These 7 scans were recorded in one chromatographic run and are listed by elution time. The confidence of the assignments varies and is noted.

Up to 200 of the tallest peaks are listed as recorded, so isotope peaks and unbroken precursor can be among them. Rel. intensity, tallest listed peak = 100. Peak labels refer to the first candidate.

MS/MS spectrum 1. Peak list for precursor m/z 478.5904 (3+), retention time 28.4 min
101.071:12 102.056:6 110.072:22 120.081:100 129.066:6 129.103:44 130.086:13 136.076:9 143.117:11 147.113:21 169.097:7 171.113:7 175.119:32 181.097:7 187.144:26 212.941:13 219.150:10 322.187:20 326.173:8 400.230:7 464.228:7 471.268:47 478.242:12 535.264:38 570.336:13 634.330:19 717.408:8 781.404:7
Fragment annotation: 175.119 = y1, 464.228 = y4, 535.264 = y5, 634.330 = y6, 781.404 = y7, 400.230 = y4-CH4SO, 471.268 = y5-CH4SO, 570.336 = y6-CH4SO, 717.408 = y7-CH4SO, 120.081 = b2-H2O^2, 101.071 = a1, 143.117 = internal VA-CO, 169.097 = internal AP, 171.113 = internal VA, 326.173 = internal PEV, 102.056 = immonium E
Top hit: QKAPEVFVAM[Oxidation]AAR 0.90
PTMs: oxidation on M10
Monoisotopic mass: 1432.7497 Da
Share of listed intensity explained: 62%
Observed mass: 1432.749 Da

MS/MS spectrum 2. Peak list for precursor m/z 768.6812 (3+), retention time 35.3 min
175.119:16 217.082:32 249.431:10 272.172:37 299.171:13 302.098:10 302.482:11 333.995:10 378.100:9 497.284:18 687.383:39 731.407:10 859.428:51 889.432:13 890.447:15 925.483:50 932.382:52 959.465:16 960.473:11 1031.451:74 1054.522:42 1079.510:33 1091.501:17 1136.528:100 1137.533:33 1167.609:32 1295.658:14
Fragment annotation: 175.119 = y1, 272.172 = y2, 687.383 = y6, 859.428 = y8, 1079.510 = y10, 1136.528 = y11, 302.098 = b3, 932.382 = b8, 1031.451 = b9, 217.082 = internal DT, 1137.533 = y11 M+1
Top hit: DGEMVRDEVHGGYGDTSNIPR 0.90
PTMs: none
Monoisotopic mass: 2303.0237 Da
Share of listed intensity explained: 62%
Protein: Cell division ATP-binding protein FtsE (ftsE, A0A4Y4B7T2)
Residues: 213-233
Observed mass: 2303.022 Da

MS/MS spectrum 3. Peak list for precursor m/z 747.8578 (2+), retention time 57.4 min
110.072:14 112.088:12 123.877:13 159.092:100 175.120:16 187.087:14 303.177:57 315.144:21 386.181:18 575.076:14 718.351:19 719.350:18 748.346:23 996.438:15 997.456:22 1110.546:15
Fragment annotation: 175.120 = y1, 303.177 = y2, 718.351 = y7, 996.438 = y9, 315.144 = b3, 386.181 = b4, 112.088 = immonium R-NH3, 159.092 = immonium W
Top hit: GAWALYDGTAADQR 0.90
PTMs: none
Monoisotopic mass: 1493.6899 Da
Share of listed intensity explained: 66%
Observed mass: 1493.701 Da

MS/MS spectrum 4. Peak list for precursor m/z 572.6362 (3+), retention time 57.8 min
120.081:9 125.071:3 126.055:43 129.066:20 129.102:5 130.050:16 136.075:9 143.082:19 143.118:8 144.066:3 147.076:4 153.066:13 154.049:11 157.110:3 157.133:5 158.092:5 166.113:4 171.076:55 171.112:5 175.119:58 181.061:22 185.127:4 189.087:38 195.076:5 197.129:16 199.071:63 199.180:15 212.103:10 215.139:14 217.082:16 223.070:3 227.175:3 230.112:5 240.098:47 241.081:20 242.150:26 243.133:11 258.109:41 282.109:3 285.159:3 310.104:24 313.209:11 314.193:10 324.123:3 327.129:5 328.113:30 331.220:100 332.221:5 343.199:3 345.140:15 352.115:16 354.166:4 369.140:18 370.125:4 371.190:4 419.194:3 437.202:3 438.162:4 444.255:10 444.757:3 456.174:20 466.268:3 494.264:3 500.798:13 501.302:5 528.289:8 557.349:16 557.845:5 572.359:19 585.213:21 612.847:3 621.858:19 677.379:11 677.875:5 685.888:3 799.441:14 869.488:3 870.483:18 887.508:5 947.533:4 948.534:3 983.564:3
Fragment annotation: 175.119 = y1, 331.220 = y2, 166.113 = y2^2, 887.508 = y8, 444.255 = y8^2, 500.798 = y9^2, 621.858 = y11^2, 685.888 = y12^2, 217.082 = b2, 157.110 = y1-H2O, 158.092 = y1-NH3, 313.209 = y2-H2O, 314.193 = y2-NH3, 528.289 = y4-NH3, 799.441 = y7-NH3, 869.488 = y8-H2O, 870.483 = y8-NH3, 983.564 = y9-NH3, 677.379 = y12-NH3^2, 199.071 = b2-H2O, 328.113 = b3-H2O, 456.174 = b4-H2O, 585.213 = b5-H2O, 189.087 = a2, 129.066 = internal AG, 157.133 = internal IA-CO, 185.127 = internal IA, 197.129 = internal TL-H2O, 199.180 = internal LI-CO, 212.103 = internal AGT-H2O, 215.139 = internal TL, 227.175 = internal LI, 230.112 = internal AGT, 240.098 = internal EQ-H2O, 242.150 = internal IAG, 243.133 = internal EL, 258.109 = internal EQ, 327.129 = internal SEQ-H2O, 343.199 = internal IAGT, 345.140 = internal SEQ, 371.190 = internal QEL, 332.221 = y2 M+1, 444.757 = y8^2 M+1, 501.302 = y9^2 M+1, 677.875 = y12-NH3^2 M+1
Top hit: ESEQELIAGTLVDRR 0.99
PTMs: none
Monoisotopic mass: 1714.8850 Da
Share of listed intensity explained: 65%
Observed mass: 1714.887 Da

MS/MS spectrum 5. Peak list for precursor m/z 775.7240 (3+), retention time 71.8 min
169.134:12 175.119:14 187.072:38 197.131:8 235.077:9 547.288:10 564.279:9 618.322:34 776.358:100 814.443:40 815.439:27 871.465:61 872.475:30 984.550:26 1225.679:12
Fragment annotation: 175.119 = y1, 547.288 = y5, 618.322 = y6, 814.443 = y8, 871.465 = y9, 984.550 = y10, 187.072 = b2, 169.134 = internal PV-CO, 197.131 = internal PV, 235.077 = internal SM[Oxidation], 815.439 = y8 M+1, 872.475 = y9 M+1
Top hit: DASSM[Oxidation]LAGVDHGALLGPVASGVER 0.90
PTMs: oxidation on M5
Monoisotopic mass: 2324.1431 Da
Share of listed intensity explained: 72%
Observed mass: 2324.150 Da

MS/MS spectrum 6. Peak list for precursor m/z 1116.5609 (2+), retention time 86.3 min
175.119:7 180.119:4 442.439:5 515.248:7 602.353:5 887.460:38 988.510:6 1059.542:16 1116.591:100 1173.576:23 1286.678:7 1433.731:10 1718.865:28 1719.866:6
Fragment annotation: 175.119 = y1, 887.460 = y7, 988.510 = y8, 1286.678 = y11, 1433.731 = y12, 1718.865 = y15, 1059.542 = b10, 1173.576 = b11, 1719.866 = y15 M+1
Top hit: GVLDEPSTFINATPHMTFVR 0.90
PTMs: none
Monoisotopic mass: 2231.1045 Da
Share of listed intensity explained: 54%
Protein: Probable malate:quinone oxidoreductase (mqo, A0A2T7W5Q0)
Residues: 99-118
Observed mass: 2231.107 Da

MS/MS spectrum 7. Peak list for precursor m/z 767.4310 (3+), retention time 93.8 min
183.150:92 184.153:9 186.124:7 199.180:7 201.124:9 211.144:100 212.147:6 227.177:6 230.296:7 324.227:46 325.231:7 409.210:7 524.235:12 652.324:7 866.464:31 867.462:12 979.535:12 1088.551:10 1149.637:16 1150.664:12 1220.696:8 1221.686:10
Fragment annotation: 409.210 = y3, 524.235 = y4, 652.324 = y5, 866.464 = y7, 979.535 = y8, 1149.637 = y10, 1220.696 = y11, 211.144 = b2, 324.227 = b3, 183.150 = a2, 186.124 = internal GK, 199.180 = internal LI-CO, 227.177 = internal LI, 184.153 = a2 M+1, 212.147 = b2 M+1, 325.231 = b3 M+1, 867.462 = y7 M+1
Top hit: LPLIDDDGKLAGLITIKDFDK 0.45 or LPLVDDEGKLAGLITIKDFDK 0.45
The fragments do not clearly separate these candidates.
Observed mass: 2299.271 Da

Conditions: Organism(s): Microbacterium sp. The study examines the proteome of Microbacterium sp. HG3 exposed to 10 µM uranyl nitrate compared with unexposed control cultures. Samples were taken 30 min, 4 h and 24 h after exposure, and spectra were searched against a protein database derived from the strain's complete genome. The sample: strain: HG3. The digest was prepared with trypsin. The instrument was Q Exactive HF.